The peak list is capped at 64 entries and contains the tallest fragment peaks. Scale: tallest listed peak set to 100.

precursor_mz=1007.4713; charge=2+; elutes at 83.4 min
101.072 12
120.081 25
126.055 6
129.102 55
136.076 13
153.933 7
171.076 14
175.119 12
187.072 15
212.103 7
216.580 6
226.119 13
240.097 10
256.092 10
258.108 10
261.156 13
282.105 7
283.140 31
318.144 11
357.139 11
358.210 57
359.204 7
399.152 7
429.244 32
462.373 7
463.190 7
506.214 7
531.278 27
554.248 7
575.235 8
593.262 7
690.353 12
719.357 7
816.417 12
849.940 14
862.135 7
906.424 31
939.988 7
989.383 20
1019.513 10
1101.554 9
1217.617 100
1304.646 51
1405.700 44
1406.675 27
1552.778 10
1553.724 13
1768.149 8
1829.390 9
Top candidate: GESTSFTSPTLSEGGFAPNK (confidence 99%)
Modifications: none; Calculated monoisotopic mass: 2012.9327 Da; Error: -2.3 ppm; Share of listed intensity explained: 60%; Cleavages seen: 11 of 19; Species: Chlorella vulgaris; Measured neutral mass: 2012.928 Da; Order not fixed by the main ion series: G1-E2, S3-S5, P9-T10, S12-E13, G14-F16, N19-K20
Ions assigned: immonium F at 120.081 | y_1-H2O+ at 129.102 | b_2+ at 187.072 | int. PN at 212.103 | b_3-H2O+ at 256.092 | y_2+ at 261.156 | int. APN at 283.140 | b_4-H2O+ at 357.139 | y_3+ at 358.210 | y_4+ at 429.244 | y_7+ at 690.353 | y_9+ at 906.424 | y_10+ at 1019.513 | y_12+ at 1217.617 | y_13+ at 1304.646 | y_14+ at 1405.700 | y_15+ at 1552.778

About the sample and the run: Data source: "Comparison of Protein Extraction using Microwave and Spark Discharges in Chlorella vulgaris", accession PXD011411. The specimen is from Chlorella vulgaris. The study compares protein extraction from the green alga Chlorella vulgaris by classical microwave treatment and by a self-developed spark discharge (plasma), and looks at protein modifications to judge which method is gentler. Proteins were recovered from the supernatant and the pellet, processed either directly after treatment or after 2 h incubation on ice. Conditions of this sample: material: whole cells; treatment: spark discharge; extract: pellet; time: directly processed. Protease: trypsin. Measured on Q Exactive (HCD).